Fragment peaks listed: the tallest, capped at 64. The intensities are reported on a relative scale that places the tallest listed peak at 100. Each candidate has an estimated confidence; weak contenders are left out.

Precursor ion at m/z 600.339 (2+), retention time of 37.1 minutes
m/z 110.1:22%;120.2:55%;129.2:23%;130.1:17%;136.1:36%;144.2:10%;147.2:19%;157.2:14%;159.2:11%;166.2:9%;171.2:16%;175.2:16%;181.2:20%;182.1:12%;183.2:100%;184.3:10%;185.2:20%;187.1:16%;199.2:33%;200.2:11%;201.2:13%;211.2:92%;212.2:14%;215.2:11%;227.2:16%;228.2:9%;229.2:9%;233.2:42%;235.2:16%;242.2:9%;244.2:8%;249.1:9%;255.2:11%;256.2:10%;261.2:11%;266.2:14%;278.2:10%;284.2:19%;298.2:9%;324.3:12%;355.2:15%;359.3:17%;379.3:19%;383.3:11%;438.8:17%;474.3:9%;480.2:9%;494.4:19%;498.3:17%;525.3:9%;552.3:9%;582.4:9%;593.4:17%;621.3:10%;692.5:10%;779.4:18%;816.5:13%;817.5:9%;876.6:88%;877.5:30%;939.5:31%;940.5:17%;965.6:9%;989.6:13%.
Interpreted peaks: 147.2 y1 | 278.2 y2 | 379.3 y3 | 494.4 y4 | 593.4 y5 | 692.5 y6 | 779.4 y7 | 876.6 y8 | 438.8 y8^2 | 989.6 y9 | 211.2 b2 | 324.3 b3 | 129.2 y1-18 | 261.2 y2-17 | 183.2 a2 | 877.5 y8 M+1
First choice: LPLPSVVDTMK (0.99)
Modified residues: none | Monoisotopic mass: 1198.6631 Da | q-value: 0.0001 | Neutral mass: 1198.663 Da | Order not fixed by the main ion series: L1-P2

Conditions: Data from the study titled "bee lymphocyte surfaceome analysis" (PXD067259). The sample was taken from Apis mellifera. Sample conditions: material: hemocytes; extract: cell-surface tryptic shaving peptides. The proteins had been digested by trypsin. Instrument: Orbitrap Exploris 240; fragmentation: HCD. MS2 resolution: low (0.5 m/z tolerance).